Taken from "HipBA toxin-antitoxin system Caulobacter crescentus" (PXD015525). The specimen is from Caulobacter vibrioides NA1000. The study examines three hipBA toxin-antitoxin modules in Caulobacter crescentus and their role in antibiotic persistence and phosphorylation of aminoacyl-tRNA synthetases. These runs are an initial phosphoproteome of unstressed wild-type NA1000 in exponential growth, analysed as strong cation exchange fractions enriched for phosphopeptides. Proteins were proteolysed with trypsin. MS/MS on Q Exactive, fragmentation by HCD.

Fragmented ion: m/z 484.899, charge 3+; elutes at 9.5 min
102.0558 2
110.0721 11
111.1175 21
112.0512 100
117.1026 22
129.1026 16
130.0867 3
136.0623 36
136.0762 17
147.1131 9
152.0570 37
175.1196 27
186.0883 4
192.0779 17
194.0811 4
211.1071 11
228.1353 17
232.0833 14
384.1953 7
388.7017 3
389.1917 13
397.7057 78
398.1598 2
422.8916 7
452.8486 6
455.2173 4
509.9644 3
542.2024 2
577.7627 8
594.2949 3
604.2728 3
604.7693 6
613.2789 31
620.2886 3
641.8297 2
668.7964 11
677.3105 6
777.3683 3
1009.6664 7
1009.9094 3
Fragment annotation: 175.1196 [y1] | 397.7057 [y6(2+)] | 455.2173 [y7(2+)] | 577.7627 [y9(2+)] | 613.2789 [y10(2+)] | 677.3105 [y11(2+)] | 228.1353 [b2] | 388.7017 [y6-H2O(2+)] | 389.1917 [y6-NH3(2+)] | 604.2728 [y10-H2O(2+)] | 604.7693 [y10-NH3(2+)] | 668.7964 [y11-NH3(2+)] | 211.1071 [b2-NH3] | 186.0883 [int(AN)] | 620.2886 [int(PNHRD)] | 110.0721 [imm H]
Possible identities: {"VQANMDPNHRDR": "99%"}
PTMs: none
Share of listed intensity explained: 41%